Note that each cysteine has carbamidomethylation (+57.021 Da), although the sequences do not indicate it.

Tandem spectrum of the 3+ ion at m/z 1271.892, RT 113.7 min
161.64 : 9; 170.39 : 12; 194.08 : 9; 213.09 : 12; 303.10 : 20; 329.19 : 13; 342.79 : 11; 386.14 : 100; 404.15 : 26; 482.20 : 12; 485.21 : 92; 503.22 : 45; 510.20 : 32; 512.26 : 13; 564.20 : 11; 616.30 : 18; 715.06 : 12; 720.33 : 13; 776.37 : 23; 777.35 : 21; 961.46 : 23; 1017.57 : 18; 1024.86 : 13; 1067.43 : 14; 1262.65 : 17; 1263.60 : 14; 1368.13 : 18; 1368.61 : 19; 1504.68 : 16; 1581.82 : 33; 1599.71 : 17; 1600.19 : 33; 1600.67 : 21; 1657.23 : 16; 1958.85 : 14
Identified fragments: b3-H2O (386.14) | b4-H2O (485.21) | b4 (503.22) | b3 (404.15) | y6 (776.37) | b2 (303.10) | b5 (616.30) | y24^2 (1368.13) | y29^2 (1599.71) | y4 (512.26)
Putative peptide: [+42.0106]-METVISSDSSPAVENEHPQETPESNNSVYTSFMK, probability 0.60
Observed mass: 3812.654 Da
Looks chimeric with: EGDAHPLGALPVGTLINNVESEPGR (2+), giving y3 (329.19) | b5 (510.20) | b7 (720.33) | b8 (777.35)

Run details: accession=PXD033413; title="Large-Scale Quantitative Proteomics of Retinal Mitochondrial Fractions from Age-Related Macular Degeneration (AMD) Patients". Taxonomy: Homo sapiens. Recorded for this sample: material: retinal pigment epithelium, organelle-enriched fraction; clinical group: early AMD (Minnesota Grading System stage 2). Proteins were proteolysed with trypsin. Note that the instrument was Orbitrap Fusion Lumos.